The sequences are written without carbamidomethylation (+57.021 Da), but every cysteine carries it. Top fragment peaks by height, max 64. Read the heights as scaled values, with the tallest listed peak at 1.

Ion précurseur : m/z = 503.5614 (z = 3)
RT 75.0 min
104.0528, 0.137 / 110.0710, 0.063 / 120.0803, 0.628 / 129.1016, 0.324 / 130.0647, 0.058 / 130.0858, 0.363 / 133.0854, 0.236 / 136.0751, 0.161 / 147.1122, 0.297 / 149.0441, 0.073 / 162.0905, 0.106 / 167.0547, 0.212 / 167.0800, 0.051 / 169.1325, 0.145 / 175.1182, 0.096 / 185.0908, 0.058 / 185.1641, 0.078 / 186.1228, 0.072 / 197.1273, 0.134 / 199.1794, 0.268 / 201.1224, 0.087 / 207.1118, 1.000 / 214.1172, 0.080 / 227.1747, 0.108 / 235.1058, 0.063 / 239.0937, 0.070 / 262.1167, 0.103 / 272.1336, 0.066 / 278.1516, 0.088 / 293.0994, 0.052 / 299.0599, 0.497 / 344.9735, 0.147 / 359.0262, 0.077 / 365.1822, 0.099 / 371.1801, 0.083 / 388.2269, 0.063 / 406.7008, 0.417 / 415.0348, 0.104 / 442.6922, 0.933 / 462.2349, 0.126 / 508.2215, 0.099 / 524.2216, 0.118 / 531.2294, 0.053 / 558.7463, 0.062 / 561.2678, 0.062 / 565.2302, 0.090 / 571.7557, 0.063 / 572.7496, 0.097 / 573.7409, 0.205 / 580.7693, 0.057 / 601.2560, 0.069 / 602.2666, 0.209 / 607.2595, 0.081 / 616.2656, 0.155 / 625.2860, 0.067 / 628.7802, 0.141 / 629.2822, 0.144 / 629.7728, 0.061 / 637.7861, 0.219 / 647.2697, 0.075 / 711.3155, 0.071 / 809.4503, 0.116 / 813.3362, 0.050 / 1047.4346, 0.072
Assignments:
Imm-M 104.0528
Imm-F 120.0803
y1-H2O 129.1016
y1-NH3 130.0858
Imm-Y 136.0751
y1 147.1122
a2 207.1118
b2 235.1058
y2 278.1516
y3 365.1822
y4 462.2349
y9^2+ 531.2294
y10-H2O^2+ 571.7557
y10^2+ 580.7693
y5 625.2860
y11-H2O^2+ 628.7802
y11-NH3^2+ 629.2822
y11^2+ 637.7861
y12^2+ 711.3155
b9 1047.4346
Proposed sequence: SFNVVALDYPSMK plus a calcium ion in place of two protons (+37.947 Da), site not determined
Estimated probability: 0.90
Protein match: Plastocyanin-like domain-containing protein (NITMOv2_3660, A0A0K2GHG0)
Position in protein: 1229-1241
Organism: Nitrospira moscoviensis

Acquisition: Species sampled: Nitrospira moscoviensis. For digestion, trypsin was used. Spectra from Q Exactive.